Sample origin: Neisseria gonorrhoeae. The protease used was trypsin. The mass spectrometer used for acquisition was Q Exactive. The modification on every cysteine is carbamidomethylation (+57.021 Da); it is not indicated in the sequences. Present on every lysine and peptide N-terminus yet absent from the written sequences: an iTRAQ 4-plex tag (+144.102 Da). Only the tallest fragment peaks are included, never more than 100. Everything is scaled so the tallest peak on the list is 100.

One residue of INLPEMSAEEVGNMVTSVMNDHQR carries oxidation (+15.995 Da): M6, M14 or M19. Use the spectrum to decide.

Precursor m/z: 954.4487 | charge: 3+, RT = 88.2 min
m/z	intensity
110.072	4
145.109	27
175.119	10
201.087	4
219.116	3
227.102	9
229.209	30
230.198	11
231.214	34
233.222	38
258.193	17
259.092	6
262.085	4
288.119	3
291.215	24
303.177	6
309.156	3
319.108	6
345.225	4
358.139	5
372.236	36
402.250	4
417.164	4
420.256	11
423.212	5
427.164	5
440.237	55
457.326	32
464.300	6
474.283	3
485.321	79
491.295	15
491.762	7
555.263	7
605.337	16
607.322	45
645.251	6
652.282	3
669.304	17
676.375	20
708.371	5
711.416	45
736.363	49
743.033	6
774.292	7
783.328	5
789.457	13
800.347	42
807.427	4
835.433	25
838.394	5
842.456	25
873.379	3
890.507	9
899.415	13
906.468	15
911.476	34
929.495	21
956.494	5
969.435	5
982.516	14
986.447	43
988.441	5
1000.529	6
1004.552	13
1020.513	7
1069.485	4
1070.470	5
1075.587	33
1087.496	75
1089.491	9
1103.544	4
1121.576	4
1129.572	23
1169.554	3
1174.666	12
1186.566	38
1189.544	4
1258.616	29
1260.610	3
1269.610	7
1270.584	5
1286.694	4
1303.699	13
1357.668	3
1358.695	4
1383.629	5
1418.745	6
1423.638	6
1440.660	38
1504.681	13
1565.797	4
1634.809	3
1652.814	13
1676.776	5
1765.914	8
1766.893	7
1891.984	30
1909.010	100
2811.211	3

M14 fits y6 at 800.347, y8 at 986.447 and y9 at 1087.496; the alternative, M19, fails to. The fragment evidence, b6 at 842.456, b9 at 1129.572 and b10 at 1258.616, agrees with M14 but not with M6. The modification is placed on M14, which gives INLPEMSAEEVGNM[Oxidation]VTSVMNDHQR.

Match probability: 99%
Peaks accounted for:
ion	m/z
Imm-H	110.072
intact tag	145.109
y1	175.119
AE internal	201.087
PE internal	227.102
a1	230.198
b1	258.193
EE internal	259.092
NM[Oxidation] internal	262.085
SAE internal	288.119
y2	303.177
GNM[Oxidation] internal	319.108
b2	372.236
SAEE internal	417.164
y3-NH3	423.212
y3	440.237
a3	457.326
b3	485.321
y4	555.263
PEMSAE internal	645.251
y5-NH3	652.282
y5	669.304
b5	711.416
y6-NH3	783.328
y6	800.347
b6	842.456
y7	899.415
b7-H2O	911.476
b7	929.495
b8-H2O	982.516
y8	986.447
b8	1000.529
y9-H2O	1069.485
y9-NH3	1070.470
y9	1087.496
b9	1129.572
y10	1186.566
b10	1258.616
b11	1357.668
y13-CH4SO	1440.660